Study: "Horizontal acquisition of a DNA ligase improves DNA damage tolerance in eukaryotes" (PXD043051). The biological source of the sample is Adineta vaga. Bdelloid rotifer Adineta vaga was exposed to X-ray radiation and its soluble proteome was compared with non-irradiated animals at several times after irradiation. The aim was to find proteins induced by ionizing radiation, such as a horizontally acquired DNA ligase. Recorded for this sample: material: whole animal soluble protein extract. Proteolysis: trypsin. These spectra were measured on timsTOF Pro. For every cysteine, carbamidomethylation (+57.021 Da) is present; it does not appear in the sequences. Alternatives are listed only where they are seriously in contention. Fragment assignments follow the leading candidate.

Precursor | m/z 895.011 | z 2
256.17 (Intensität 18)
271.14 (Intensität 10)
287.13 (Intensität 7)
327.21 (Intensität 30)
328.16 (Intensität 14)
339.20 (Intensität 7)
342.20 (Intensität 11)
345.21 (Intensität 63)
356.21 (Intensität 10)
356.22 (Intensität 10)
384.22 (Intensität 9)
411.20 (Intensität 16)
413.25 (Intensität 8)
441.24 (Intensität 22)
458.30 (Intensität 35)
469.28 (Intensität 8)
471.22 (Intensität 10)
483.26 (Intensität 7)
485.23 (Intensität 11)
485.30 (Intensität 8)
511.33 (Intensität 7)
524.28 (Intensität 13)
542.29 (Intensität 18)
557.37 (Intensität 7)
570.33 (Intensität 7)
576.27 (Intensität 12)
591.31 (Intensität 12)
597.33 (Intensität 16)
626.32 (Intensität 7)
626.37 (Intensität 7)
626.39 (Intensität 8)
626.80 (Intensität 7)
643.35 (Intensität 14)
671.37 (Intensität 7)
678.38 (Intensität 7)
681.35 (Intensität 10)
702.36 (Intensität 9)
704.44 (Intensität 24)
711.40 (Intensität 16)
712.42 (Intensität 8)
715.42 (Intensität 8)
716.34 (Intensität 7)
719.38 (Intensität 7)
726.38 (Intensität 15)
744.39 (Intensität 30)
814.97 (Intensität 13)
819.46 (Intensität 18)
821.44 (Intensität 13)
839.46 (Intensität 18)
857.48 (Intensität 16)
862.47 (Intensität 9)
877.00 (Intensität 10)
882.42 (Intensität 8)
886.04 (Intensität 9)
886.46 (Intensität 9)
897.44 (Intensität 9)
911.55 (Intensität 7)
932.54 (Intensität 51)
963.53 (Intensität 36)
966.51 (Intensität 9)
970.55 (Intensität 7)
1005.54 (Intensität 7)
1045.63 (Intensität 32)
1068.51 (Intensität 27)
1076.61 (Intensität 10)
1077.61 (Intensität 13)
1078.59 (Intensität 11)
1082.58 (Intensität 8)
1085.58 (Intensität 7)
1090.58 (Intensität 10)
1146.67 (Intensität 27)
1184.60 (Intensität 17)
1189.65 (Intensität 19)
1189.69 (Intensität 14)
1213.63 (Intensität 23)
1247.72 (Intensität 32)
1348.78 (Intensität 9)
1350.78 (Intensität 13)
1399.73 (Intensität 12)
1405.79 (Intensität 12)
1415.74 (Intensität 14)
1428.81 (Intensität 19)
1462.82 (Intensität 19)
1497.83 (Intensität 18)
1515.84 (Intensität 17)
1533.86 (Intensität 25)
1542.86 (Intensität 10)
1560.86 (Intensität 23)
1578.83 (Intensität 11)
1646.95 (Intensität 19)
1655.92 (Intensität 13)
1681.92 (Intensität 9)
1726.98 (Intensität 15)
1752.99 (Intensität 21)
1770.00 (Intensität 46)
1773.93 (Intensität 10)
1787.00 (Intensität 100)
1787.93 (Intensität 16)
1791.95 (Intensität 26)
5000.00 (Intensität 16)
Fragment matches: 345.21 [y3 +PTK], 458.30 [y4 +I], 557.37 [y5 +V], 704.44 [y6 +F], 819.46 [y7 +D], 932.54 [y8 +L], 1045.63 [y9 +I], 1146.67 [y10 +T], 1247.72 [y11 +T], 1348.78 [y12 +T], 1405.79 [y13 +G], 1462.82 [y14 +G], 1533.86 [y15 +A], 1646.95 [y16 +I], 256.17 [b3 +AAI], 327.21 [b4 +A], 384.22 [b5 +G], 441.24 [b6 +G], 542.29 [b7 +T], 643.35 [b8 +T], 744.39 [b9 +T], 857.48 [b10 +I], 970.55 [b11 +L], 1085.58 [b12 +D], 1515.84 [y15-H2O], 814.97 [y16-H2O++], 524.28 [b7-H2O], 726.38 [b9-H2O], 839.46 [b10-H2O], 413.25 [a6], 342.20 [int. ILD]
Potential peptides: {"AAIAGGTTTILDFVIPTK": "99%"}
Molecular formula: C82H137N19O25
Calculated mass: 1788.0033 Da
Share of listed intensity explained: 40%
Measured neutral mass: 1788.007 Da